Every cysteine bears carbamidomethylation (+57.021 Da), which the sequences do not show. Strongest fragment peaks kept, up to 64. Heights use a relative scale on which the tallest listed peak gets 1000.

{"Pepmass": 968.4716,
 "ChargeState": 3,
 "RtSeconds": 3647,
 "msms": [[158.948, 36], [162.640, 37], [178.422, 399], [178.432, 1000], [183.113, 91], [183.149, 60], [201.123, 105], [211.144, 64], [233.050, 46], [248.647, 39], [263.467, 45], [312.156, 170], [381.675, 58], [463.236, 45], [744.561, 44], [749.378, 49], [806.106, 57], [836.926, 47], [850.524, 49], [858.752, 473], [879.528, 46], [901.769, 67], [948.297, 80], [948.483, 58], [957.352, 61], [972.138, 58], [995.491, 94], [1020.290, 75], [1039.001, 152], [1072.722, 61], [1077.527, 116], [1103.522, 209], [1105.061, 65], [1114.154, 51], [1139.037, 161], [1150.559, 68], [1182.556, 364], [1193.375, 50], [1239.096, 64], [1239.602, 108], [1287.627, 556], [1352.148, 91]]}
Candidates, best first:
1. VTEPISAESGEQVERVN(deam)EPSILEM(ox)SR, probability 0.70
2. VTEPISAESGEQ(deam)VERVNEPSILEM(ox)SR, probability 0.15
Same sequence; the site is what is uncertain.
Protein: Apolipoprotein L1 (APOL1, O14791); Protein's organism: Homo sapiens
Assignments (top candidate):
183.113: b2-H2O
183.149: int(PI-CO)
201.123: b2
211.144: int(PI)
312.156: b3-H2O
858.752: y23 3+
901.769: y24 3+
948.483: y8
995.491: y17 2+
1039.001: y18 2+
1077.527: y9
1103.522: y19 2+
1139.037: y20 2+
1150.559: y21-CH4SO 2+
1182.556: y21 2+
1239.096: y22 2+
1239.602: b23-NH3 2+
1287.627: y23 2+
1352.148: y24 2+

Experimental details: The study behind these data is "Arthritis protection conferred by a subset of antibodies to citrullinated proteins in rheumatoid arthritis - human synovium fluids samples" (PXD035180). The sample was sourced from Homo sapiens. Conditions of this sample: material: synovial fluid, immunoprecipitated; clinical group: rheumatoid arthritis. The sample was digested using trypsin. Fragmentation by HCD; spectra measured on Orbitrap Fusion Lumos.